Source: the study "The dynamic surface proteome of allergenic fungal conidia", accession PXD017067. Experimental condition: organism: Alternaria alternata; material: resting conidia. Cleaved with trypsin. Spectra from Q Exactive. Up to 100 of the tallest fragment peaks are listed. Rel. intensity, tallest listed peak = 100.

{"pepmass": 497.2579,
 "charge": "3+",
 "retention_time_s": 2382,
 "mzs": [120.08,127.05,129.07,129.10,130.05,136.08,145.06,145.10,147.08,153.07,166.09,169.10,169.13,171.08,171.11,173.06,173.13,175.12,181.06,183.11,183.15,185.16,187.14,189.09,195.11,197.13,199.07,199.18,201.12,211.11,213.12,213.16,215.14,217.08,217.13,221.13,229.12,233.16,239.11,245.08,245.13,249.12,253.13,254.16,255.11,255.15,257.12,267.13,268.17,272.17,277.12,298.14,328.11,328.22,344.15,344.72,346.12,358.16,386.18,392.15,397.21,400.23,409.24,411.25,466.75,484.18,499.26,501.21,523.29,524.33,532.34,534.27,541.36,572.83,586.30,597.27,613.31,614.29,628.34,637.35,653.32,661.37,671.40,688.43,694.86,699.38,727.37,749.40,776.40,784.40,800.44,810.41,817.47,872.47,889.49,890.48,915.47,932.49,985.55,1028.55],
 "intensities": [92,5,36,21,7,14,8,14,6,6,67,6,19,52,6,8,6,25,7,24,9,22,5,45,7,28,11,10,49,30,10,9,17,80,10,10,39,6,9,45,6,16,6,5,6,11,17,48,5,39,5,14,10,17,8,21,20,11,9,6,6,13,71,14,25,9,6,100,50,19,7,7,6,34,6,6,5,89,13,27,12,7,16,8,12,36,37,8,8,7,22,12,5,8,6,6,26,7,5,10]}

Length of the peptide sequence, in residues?
Number of residues: 12.

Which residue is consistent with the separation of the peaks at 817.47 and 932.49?
Between the peaks lies a gap of 115.02, matching aspartate (D), for which the residue mass is 115.03.

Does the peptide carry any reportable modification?
No, none to report.

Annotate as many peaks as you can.
175.12: y1, 272.17: y2, 541.36: y4, 688.43: y5, 344.72: y5²⁺, 817.47: y6, 409.24: y6²⁺, 932.49: y7, 466.75: y7²⁺, 523.29: y8²⁺, 572.83: y9²⁺, 637.35: y10²⁺, 694.86: y11²⁺, 217.08: b2, 346.12: b3, 254.16: y2-H2O, 255.15: y2-NH3, 411.25: y3-NH3, 524.33: y4-NH3, 671.40: y5-NH3, 800.44: y6-NH3, 400.23: y6-H2O²⁺, 915.47: y7-NH3, 1028.55: y8-NH3, 628.34: y10-H2O²⁺, 199.07: b2-H2O, 328.11: b3-H2O, 189.09: a2, 344.15: int. DEV, 358.16: int. LDE, 392.15: int. DEF, 120.08: imm(F)

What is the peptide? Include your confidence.
TDEVLDEFLRPR (0.99)